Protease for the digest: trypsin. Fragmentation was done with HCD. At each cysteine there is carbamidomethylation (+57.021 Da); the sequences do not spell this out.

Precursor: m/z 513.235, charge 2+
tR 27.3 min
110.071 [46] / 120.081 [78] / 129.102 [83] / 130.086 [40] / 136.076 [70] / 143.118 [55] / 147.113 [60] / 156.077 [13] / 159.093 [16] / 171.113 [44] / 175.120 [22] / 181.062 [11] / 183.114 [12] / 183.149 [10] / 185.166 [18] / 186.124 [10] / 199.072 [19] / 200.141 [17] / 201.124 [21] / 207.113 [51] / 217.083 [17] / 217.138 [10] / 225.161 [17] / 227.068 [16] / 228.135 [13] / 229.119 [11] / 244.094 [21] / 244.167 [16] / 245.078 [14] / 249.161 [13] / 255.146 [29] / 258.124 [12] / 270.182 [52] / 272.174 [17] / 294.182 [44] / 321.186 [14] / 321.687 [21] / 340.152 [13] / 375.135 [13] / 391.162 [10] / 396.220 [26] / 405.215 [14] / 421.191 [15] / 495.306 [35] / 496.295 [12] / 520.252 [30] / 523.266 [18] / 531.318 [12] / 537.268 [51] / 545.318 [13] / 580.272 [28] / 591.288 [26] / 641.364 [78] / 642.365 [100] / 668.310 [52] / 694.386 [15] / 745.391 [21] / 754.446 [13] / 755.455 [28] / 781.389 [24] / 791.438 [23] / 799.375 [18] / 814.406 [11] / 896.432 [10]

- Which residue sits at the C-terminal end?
  It is lysine (K).

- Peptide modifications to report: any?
  Nope.

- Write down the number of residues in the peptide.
  8 residues.

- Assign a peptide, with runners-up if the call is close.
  {"EDLMNEFK": "99%"}

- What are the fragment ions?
  120.081 [immonium F]; 129.102 [y1-H2O]; 130.086 [y1-NH3]; 147.113 [y1]; 217.083 [a2]; 227.068 [b2-H2O]; 245.078 [b2]; 294.182 [y2]; 340.152 [b3-H2O]; 375.135 [int MNE]; 391.162 [int NEF]; 405.215 [y3-H2O]; 537.268 [y4]; 668.310 [y5]; 781.389 [y6]